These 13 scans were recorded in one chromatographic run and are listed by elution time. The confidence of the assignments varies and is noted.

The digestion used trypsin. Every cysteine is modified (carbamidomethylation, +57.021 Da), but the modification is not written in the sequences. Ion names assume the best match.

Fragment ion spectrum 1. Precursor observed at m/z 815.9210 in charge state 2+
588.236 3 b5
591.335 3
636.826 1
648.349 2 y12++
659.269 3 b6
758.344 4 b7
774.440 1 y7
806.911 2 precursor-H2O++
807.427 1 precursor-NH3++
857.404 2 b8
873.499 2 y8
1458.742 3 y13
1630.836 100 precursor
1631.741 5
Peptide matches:
* ATYDHAVVATEINVK - 0.90
Precursor mass error: -5.4 ppm | Backbone bonds with an ion: 6 of 14

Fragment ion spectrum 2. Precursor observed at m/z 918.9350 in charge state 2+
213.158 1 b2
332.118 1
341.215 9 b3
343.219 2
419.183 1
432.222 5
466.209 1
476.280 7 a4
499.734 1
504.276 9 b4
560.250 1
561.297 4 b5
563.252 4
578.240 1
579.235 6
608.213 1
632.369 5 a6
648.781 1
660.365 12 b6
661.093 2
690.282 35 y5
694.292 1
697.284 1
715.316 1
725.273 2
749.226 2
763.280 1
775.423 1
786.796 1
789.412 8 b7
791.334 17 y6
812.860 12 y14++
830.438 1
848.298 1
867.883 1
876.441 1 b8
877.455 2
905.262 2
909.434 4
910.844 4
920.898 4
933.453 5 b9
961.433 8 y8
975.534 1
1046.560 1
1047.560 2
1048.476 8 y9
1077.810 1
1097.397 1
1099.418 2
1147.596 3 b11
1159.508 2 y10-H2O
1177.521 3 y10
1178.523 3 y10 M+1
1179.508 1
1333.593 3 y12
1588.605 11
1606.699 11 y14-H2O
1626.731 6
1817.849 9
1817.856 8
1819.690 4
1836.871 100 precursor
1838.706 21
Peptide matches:
* LVQYGVESGITPECER - 0.99
Precursor mass error: -9.2 ppm | Backbone bonds with an ion: 10 of 15
Another precursor seems to contribute: SYVNDYCQDMMEQR, 2+, precursor 919.86. Ions: y4 at 563.252, b5 at 579.235, y5 at 694.292, y12 at 1588.605

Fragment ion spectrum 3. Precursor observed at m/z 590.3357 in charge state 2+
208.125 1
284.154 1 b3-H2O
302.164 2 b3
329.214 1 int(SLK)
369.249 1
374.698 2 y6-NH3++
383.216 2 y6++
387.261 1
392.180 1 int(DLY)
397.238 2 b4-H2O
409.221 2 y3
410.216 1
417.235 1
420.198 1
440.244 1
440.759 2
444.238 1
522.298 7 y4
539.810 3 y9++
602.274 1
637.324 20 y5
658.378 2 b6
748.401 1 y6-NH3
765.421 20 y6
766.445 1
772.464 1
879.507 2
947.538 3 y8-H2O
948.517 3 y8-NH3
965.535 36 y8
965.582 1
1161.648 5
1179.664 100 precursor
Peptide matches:
* TISLKDLYAR - 0.99
Precursor mass error: -7.7 ppm | Backbone bonds with an ion: 7 of 9

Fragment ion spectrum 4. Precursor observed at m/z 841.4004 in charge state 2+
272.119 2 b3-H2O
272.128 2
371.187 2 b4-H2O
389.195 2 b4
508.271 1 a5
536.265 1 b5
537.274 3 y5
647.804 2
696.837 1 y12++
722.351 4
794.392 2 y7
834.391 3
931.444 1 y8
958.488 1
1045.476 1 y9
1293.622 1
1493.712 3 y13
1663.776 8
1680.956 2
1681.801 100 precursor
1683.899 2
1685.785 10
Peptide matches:
* STTVFTNHAWGSAFR - 0.90
Precursor mass error: -8.7 ppm | Backbone bonds with an ion: 8 of 14

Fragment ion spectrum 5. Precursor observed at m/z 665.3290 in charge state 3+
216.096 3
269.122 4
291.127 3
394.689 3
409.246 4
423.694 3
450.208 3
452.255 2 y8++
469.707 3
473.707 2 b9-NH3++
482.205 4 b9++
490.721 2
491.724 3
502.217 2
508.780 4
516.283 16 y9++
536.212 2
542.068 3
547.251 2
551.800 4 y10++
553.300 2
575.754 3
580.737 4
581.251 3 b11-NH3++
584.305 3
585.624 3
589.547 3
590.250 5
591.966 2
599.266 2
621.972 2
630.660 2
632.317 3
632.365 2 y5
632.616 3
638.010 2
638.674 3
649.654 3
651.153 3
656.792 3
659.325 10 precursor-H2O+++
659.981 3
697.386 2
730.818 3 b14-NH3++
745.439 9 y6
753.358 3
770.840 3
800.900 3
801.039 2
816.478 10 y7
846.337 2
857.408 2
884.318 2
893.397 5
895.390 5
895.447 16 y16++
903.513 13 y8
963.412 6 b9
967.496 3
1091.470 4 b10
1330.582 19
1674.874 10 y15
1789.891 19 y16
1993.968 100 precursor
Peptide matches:
* GFDTERDAAQSALDELKK - 0.90
Precursor mass error: -5.0 ppm | Backbone bonds with an ion: 8 of 17

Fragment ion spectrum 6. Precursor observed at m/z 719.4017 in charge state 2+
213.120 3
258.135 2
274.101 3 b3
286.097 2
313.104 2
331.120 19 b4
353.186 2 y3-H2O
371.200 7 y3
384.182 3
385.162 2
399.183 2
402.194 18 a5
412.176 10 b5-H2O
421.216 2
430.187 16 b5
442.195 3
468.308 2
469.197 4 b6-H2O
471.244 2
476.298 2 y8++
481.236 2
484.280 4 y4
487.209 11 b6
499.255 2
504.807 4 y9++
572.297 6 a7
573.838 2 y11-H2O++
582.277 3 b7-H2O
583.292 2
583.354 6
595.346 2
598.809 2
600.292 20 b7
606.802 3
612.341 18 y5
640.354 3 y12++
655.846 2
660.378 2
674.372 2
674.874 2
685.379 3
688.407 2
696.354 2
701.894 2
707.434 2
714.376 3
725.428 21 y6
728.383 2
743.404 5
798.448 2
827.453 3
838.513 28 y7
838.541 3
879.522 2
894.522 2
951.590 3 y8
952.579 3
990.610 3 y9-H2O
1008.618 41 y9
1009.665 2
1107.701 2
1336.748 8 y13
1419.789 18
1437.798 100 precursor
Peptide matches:
* TGDGVGILLQISHK - 0.99
Precursor mass error: -6.9 ppm | Backbone bonds with an ion: 11 of 13

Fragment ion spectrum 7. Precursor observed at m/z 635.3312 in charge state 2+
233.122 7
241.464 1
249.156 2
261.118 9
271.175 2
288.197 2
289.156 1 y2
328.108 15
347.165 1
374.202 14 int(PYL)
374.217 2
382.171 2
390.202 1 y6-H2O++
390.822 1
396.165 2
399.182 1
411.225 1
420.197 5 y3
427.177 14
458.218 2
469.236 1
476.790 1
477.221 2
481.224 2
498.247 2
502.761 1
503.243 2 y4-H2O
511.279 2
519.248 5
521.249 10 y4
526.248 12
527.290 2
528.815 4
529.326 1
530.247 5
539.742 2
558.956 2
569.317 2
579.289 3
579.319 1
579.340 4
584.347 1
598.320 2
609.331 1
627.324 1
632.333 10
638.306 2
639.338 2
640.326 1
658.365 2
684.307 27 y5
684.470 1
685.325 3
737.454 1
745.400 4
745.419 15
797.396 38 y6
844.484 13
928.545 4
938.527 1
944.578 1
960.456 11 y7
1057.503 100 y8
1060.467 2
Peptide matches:
* LVPYLYTMNR - 0.99
Precursor mass error: -8.6 ppm | Backbone bonds with an ion: 7 of 9

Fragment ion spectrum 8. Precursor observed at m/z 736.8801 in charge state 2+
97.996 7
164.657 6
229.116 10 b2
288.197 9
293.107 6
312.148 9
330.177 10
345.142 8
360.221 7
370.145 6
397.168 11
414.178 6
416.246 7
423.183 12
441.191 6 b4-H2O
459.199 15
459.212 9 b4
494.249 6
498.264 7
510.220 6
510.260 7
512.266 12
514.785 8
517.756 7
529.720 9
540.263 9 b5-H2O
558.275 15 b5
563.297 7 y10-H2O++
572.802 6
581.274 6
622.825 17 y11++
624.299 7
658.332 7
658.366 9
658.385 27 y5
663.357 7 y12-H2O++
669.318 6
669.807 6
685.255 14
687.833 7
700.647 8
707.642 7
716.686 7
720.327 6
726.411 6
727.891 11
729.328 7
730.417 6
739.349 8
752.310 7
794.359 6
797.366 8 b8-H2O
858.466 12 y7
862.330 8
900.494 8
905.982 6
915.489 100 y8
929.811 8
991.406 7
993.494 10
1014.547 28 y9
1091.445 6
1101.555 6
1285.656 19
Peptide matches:
* EVTEVGEALEQIR - 0.90
Precursor mass error: -4.2 ppm | Backbone bonds with an ion: 5 of 12

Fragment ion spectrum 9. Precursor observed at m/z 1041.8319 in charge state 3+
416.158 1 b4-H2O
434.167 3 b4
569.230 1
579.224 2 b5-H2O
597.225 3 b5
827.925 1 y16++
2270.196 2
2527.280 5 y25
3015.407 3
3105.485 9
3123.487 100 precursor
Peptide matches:
* MSNTYGSNPAYVLAGGGNTSVKDDTTLYVK - 0.60
* anything else - 0.40

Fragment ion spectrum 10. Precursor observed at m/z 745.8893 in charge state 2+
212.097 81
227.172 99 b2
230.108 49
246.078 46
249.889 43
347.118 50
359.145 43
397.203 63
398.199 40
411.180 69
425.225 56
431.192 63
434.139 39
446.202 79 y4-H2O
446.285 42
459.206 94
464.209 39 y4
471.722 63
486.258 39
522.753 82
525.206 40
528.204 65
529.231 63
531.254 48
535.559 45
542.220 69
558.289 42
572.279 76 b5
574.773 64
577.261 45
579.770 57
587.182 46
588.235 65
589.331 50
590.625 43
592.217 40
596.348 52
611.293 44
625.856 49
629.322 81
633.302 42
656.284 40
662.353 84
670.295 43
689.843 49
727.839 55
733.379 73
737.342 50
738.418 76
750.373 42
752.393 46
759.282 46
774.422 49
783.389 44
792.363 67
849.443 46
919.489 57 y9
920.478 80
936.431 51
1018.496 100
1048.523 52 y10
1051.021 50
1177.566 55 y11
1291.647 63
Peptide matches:
* ILSEEAVTAIADMK - 0.90
Precursor mass error: -3.9 ppm | Backbone bonds with an ion: 5 of 13

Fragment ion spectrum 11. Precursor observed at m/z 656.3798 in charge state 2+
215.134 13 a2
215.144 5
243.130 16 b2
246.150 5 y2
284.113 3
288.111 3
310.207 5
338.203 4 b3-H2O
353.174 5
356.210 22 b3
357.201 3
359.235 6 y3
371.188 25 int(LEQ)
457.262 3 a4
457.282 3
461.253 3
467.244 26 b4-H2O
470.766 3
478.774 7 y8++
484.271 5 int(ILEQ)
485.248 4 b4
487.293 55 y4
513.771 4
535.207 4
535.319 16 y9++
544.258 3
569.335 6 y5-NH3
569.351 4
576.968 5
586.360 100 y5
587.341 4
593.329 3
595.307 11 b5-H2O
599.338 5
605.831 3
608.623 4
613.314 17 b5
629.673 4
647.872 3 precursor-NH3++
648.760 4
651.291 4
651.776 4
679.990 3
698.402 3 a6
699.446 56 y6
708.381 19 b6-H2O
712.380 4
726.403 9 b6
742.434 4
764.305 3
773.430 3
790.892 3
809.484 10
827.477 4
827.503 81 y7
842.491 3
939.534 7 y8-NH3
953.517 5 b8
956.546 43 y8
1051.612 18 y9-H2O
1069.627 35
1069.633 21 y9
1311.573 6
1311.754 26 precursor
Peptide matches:
* EILEQIVQIAR - 0.99
Precursor mass error: -8.2 ppm | Backbone bonds with an ion: 8 of 10

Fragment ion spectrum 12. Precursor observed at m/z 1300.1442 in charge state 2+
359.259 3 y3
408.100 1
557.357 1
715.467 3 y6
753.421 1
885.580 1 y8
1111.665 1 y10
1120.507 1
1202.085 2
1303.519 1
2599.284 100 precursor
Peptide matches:
* VVAMCDSNGYIYDPEGIKLDIVK - 0.60
* anything else - 0.40

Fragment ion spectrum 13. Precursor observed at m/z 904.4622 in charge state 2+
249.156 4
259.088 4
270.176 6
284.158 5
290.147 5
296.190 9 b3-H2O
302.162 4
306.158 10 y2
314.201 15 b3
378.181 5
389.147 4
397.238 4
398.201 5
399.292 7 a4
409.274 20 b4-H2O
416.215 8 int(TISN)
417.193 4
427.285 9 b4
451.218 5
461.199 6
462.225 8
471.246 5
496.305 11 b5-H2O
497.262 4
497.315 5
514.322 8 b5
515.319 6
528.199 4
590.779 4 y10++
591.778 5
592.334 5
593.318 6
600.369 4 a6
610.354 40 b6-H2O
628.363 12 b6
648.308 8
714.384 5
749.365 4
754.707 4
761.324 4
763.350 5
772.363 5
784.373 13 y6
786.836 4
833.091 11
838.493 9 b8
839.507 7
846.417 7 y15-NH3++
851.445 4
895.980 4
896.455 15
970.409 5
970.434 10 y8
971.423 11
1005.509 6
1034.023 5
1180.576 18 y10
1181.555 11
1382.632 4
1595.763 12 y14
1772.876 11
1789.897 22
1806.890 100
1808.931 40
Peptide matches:
* VITISNPLGEDYSIMR - 0.99
Precursor mass error: -4.8 ppm | Backbone bonds with an ion: 8 of 15